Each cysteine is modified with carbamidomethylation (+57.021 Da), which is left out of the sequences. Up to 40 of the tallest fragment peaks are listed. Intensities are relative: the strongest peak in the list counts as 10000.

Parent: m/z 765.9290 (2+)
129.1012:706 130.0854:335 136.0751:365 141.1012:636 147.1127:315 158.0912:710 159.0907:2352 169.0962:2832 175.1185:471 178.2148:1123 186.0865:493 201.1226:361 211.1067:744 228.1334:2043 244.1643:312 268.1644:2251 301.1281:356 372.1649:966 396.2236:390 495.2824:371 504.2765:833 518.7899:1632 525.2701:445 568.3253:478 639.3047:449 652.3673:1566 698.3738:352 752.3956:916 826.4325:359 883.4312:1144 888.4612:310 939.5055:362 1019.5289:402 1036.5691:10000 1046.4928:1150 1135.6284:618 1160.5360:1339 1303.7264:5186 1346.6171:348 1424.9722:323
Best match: VQPAVPLQCLLHR
ID confidence: 99%
Lower-ranked matches: none
Formula: C68H115N21O17S
Monoisotopic mass: 1529.8501 Da
Error: -4.3 ppm
Explained intensity: 65%
From protein: WD repeat-containing protein 81 (WDR81, Q562E7)
Peak identities: [(141.1012, "int PA-CO"), (158.0912, "y1-NH3"), (169.0962, "int PA"), (175.1185, "y1"), (211.1067, "b2-NH3"), (228.1334, "b2"), (268.1644, "int PAV"), (396.2236, "b4"), (518.7899, "y8++"), (568.3253, "y9++"), (652.3673, "y11++"), (698.3738, "y5"), (826.4325, "y6"), (1036.5691, "y8"), (1135.6284, "y9"), (1303.7264, "y11")]
Likely interfering peptide: NAWNYMLNNYTK [z=2] - y1 147.1127, b2 186.0865, b3 372.1649, y5 639.3047, y6 752.3956, y7 883.4312, y8 1046.4928, y9 1160.5360, y10 1346.6171

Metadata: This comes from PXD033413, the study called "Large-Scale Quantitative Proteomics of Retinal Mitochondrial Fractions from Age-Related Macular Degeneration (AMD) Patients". Biological source: Homo sapiens. Conditions of this sample: material: retinal pigment epithelium, organelle-enriched fraction; clinical group: early AMD (Minnesota Grading System stage 2). Peptides were produced with trypsin as the protease. Instrument = Orbitrap Fusion Lumos.